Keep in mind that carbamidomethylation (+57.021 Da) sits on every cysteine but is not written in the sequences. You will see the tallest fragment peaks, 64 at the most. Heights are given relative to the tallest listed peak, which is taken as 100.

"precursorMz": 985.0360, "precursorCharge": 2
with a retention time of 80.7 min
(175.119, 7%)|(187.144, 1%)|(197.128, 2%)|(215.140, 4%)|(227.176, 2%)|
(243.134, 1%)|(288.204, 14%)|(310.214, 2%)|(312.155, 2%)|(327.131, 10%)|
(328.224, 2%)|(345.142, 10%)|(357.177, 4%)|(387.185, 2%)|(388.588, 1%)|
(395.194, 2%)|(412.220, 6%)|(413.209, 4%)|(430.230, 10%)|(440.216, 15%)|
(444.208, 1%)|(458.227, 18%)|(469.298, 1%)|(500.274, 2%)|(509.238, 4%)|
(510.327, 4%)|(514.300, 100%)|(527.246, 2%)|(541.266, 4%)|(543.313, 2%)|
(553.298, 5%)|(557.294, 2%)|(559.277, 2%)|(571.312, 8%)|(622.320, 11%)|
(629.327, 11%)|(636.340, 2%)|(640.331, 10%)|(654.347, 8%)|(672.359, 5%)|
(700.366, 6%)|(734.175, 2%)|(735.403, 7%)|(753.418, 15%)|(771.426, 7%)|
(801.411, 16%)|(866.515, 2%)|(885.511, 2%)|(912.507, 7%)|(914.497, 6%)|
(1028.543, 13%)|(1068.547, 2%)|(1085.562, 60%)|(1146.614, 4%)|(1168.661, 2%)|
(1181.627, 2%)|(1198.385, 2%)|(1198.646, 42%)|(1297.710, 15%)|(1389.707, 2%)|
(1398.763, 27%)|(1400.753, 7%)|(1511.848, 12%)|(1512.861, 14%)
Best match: AGDTIITVIGNLTADPELR [99%]
Modified residues: none
Monoisotopic mass: 1968.0528 Da
Precursor mass error: +2.4 ppm
Share of listed intensity explained: 82%
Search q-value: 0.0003
Observed mass: 1968.057 Da
Peaks accounted for: 175.119 = y1+; 187.144 = int. TI-CO; 197.128 = int. TI-H2O; 215.140 = int. TI; 227.176 = int. II; 243.134 = int. EL; 288.204 = y2+; 310.214 = int. TII-H2O; 327.131 = b4-H2O+; 328.224 = int. TII; 345.142 = b4+; 430.230 = a5+; 440.216 = b5-H2O+; 458.227 = b5+; 514.300 = y4+; 543.313 = a6+; 553.298 = b6-H2O+; 571.312 = b6+; 629.327 = y5+; 654.347 = b7-H2O+; 672.359 = b7+; 700.366 = y6+; 753.418 = b8-H2O+; 771.426 = b8+; 801.411 = y7+; 914.497 = y8+; 1028.543 = y9+; 1085.562 = y10+; 1168.661 = b12+; 1181.627 = y11-NH3+; 1198.646 = y11+; 1297.710 = y12+; 1398.763 = y13+; 1511.848 = y14+; 1512.861 = y14+ M+1

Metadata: Proteins were proteolysed with trypsin. Recorded with HCD fragmentation (instrument: Q Exactive).